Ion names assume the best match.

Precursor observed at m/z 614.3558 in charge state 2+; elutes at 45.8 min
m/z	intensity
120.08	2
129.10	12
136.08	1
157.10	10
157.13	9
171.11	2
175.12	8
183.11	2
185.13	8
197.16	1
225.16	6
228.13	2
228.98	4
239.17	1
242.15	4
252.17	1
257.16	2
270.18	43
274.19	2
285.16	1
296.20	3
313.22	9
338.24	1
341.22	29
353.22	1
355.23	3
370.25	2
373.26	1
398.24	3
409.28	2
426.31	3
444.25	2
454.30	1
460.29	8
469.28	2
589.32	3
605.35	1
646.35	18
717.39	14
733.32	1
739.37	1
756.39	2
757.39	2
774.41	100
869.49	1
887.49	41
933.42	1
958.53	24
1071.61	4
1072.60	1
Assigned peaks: y8 (774.41); b3 (270.18); y9 (887.49); b4 (341.22); y10 (958.53); y6 (646.35); y7 (717.39); a2 (129.10); b2 (157.10); internal LA-CO (157.13); a4 (313.22); y1 (175.12); internal LA (185.13); y4 (460.29); internal AIG (242.15); y11 (1071.61); y5 (589.32); a5 (426.31); internal LAIG (355.23); y9^2 (444.25); y2-NH3 (257.16); internal IG (171.11); y8-H2O (756.39); y2 (274.19); y8-NH3 (757.39); y3 (373.26); y9-H2O (869.49); b3-H2O (252.17); precursor-H2O^2 (605.35); b5 (454.30)
Hits: {"GVLAIGAGESVVR": "99%"}
Modifications: none
Formula: C53H94N16O17
Matched intensity: 90%
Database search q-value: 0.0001

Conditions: Experimental condition: organism: Metallosphaera javensis; material: whole cells; treatment: none (host monoculture). The protease here was trypsin. Mass spectrometer Orbitrap Exploris 480, fragmentation HCD.